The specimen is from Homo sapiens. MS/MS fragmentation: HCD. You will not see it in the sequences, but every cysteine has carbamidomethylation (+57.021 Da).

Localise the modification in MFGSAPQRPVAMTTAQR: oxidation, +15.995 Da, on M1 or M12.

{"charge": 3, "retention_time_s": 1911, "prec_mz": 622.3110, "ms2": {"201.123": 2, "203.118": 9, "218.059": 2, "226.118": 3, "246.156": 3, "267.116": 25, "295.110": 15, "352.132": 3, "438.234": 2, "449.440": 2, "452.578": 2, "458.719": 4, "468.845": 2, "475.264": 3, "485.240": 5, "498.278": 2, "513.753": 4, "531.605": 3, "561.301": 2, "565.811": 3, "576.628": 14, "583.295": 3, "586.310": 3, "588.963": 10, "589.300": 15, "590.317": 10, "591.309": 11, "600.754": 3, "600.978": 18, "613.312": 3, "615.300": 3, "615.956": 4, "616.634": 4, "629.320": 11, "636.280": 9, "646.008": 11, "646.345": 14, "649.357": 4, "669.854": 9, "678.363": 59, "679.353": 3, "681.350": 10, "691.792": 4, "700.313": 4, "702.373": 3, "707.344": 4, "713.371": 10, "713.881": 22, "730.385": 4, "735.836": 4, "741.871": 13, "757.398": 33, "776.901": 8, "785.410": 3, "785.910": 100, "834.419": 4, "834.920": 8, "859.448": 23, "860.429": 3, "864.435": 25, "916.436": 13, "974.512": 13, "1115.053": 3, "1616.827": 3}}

Take y12++ at 678.363, y14++ at 757.398 and y15++ at 785.910: this evidence fits M1 and not M12. The modification is assigned to M1: M(ox)FGSAPQRPVAMTTAQR.

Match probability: 99%
Assigned peaks: 475.264: y4 | 707.344: y6 | 974.512: y9 | 565.811: y10++ | 678.363: y12++ | 713.881: y13++ | 757.398: y14++ | 785.910: y15++ | 859.448: y16++ | 295.110: b2 | 352.132: b3 | 860.429: y8-NH3 | 669.854: y12-NH3++ | 776.901: y15-H2O++ | 267.116: a2 | 600.978: parent-CH4SO+++ | 616.634: parent-NH3+++ | 226.118: int(PQ)